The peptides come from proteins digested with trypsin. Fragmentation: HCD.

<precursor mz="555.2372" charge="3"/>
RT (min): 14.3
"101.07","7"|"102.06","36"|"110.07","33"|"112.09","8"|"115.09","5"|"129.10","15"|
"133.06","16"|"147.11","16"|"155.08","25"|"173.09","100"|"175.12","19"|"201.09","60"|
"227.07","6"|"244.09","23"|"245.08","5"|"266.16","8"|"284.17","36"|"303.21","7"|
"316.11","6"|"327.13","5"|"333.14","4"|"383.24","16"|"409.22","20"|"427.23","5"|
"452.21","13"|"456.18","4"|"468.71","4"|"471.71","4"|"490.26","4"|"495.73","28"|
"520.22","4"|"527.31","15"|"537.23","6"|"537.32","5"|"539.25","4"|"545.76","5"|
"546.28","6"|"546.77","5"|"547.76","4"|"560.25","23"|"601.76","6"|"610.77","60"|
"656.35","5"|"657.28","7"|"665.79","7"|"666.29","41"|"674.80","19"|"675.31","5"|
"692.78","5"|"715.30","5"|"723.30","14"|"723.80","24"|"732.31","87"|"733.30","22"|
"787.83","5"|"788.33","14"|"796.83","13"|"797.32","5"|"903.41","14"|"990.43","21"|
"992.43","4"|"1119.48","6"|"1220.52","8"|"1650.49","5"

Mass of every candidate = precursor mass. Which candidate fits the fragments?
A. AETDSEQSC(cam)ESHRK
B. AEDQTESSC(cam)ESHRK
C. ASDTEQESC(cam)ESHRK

B, i.e. AEDQTESSC(cam)ESHRK.

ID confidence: 0.99
Peak labels: 147.11 -> y_1; 303.21 -> y_2; 527.31 -> y_4; 656.35 -> y_5; 903.41 -> y_7; 452.21 -> y_7++; 990.43 -> y_8; 495.73 -> y_8++; 1119.48 -> y_9; 560.25 -> y_9++; 1220.52 -> y_10; 610.77 -> y_10++; 674.80 -> y_11++; 732.31 -> y_12++; 796.83 -> y_13++; 201.09 -> b_2; 316.11 -> b_3; 129.10 -> y_1-H2O; 601.76 -> y_10-H2O++; 665.79 -> y_11-H2O++; 666.29 -> y_11-NH3++; 723.30 -> y_12-H2O++; 723.80 -> y_12-NH3++; 787.83 -> y_13-H2O++; 788.33 -> y_13-NH3++; 173.09 -> a_2; 227.07 -> internal ED-H2O; 244.09 -> internal DQ; 245.08 -> internal ED; 101.07 -> immonium Q; 102.06 -> immonium E; 110.07 -> immonium H; 112.09 -> immonium R-NH3